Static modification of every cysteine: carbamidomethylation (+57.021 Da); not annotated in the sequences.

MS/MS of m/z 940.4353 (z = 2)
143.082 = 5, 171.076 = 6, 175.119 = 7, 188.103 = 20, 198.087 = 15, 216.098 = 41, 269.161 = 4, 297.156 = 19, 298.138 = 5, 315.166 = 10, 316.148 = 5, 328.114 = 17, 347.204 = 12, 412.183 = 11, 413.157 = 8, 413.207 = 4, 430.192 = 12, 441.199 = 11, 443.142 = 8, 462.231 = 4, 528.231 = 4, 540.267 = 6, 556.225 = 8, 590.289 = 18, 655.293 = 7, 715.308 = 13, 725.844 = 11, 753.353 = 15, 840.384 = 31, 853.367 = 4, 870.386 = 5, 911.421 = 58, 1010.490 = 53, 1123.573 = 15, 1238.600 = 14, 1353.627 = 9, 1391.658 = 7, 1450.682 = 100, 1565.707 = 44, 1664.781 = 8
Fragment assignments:
ion	m/z
y1	175.119
y3	347.204
y4	462.231
y6	590.289
y7	753.353
y8	840.384
y9	911.421
y10	1010.490
y11	1123.573
y12	1238.600
y13	1353.627
y14	1450.682
y14++	725.844
y15	1565.707
y16	1664.781
b2	216.098
b3	315.166
b4	430.192
b8	870.386
b2-H2O	198.087
b3-H2O	297.156
b3-NH3	298.138
b4-H2O	412.183
a2	188.103
internal TVD	316.148
internal DPD	328.114
internal PDDI	441.199
internal DPDD	443.142
internal PDDIV	540.267
Top candidate: NTVDPDDIVASYGADTAR
Certainty: 0.99
Modifications: none; Calculated mass: 1878.8595 Da; Mass error: -1.9 ppm; Share of listed intensity explained: 89%; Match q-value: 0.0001; Stretches of unproven order: N1-T2, G13-A14, T16-A17

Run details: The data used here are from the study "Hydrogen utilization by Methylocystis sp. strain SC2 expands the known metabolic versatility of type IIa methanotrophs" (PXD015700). The sample was taken from Methylocystis hydrogenophila. Sample details: strain: SC2; material: cells. Protease used: trypsin. Spectra were acquired on Q Exactive.